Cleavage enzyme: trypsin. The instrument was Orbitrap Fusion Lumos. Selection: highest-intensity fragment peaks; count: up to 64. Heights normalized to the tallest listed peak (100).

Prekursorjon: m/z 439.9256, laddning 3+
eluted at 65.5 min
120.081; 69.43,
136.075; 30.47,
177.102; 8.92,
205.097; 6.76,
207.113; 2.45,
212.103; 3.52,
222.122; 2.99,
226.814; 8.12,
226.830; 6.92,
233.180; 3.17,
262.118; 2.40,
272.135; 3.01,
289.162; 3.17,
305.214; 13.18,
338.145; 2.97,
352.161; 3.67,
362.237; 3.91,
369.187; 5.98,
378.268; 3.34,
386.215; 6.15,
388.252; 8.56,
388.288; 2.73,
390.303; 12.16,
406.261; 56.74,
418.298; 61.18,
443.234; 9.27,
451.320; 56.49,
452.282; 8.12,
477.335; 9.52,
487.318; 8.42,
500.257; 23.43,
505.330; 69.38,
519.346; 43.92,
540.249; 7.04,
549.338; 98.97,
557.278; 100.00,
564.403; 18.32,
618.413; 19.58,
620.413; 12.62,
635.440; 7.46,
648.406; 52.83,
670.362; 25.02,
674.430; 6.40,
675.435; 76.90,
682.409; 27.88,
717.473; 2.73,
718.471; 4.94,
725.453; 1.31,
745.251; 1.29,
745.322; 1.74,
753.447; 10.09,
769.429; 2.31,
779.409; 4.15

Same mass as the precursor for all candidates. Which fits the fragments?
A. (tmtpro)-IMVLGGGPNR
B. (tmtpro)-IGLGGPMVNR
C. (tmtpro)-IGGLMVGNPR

It's A: (tmtpro)-IMVLGGGPNR.

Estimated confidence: 99%
Matched peaks: 289.162 (y2 +NR) | 386.215 (y3 +P) | 443.234 (y4 +G) | 222.122 (y4^2+) | 500.257 (y5 +G) | 557.278 (y6 +G) | 670.362 (y7 +L) | 769.429 (y8 +V) | 418.298 (b1 +(tmtpro)-I) | 549.338 (b2 +M) | 648.406 (b3 +V) | 272.135 (y2-17) | 369.187 (y3-17) | 540.249 (y6-17) | 390.303 (a1) | 620.413 (a3) | 212.103 (int(PN)) | 305.214 (whole tag)